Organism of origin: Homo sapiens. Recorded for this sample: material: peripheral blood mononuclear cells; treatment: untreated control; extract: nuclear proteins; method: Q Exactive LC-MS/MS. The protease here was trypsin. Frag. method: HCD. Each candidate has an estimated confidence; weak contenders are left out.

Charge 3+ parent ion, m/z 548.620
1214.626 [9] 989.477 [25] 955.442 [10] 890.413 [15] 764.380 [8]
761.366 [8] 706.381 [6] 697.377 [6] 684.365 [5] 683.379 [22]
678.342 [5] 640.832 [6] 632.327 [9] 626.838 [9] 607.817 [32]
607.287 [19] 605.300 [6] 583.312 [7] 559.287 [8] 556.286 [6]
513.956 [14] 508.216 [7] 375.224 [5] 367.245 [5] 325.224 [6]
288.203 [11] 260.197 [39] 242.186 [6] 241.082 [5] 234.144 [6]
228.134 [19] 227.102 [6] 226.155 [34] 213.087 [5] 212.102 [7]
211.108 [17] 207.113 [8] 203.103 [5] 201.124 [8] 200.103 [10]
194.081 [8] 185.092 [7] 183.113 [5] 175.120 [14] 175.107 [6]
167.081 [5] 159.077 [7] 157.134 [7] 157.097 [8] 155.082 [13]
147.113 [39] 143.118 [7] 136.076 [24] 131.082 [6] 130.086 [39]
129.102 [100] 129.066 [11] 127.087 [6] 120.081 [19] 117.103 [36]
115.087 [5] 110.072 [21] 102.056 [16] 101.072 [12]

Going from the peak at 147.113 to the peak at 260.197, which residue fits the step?
With a residue mass of 113.084, leucine or isoleucine (L/I) matches the gap of 113.084.

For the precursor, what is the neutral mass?
Neutral mass = 3 × (m/z − 1.00728) = 1642.838 Da.

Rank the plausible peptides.
VQTTPKVEEEQDLK
Chance of being right: 0.99

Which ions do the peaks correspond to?
imm. Q = 101.072, imm. E = 102.056, y(1)-H2O = 129.102, y(1)-NH3 = 130.086, y(1) = 147.113, b(2)-NH3 = 211.108, b(2) = 228.134, y(2)-H2O = 242.186, y(2) = 260.197, int. PKV = 325.224, y(3) = 375.224, y(9)²⁺ = 559.287, int. PKVEE = 583.312, y(10)²⁺ = 607.817, y(5) = 632.327, y(6) = 761.366, y(13)-NH3²⁺ = 764.380, y(7) = 890.413, y(8) = 989.477, y(10) = 1214.626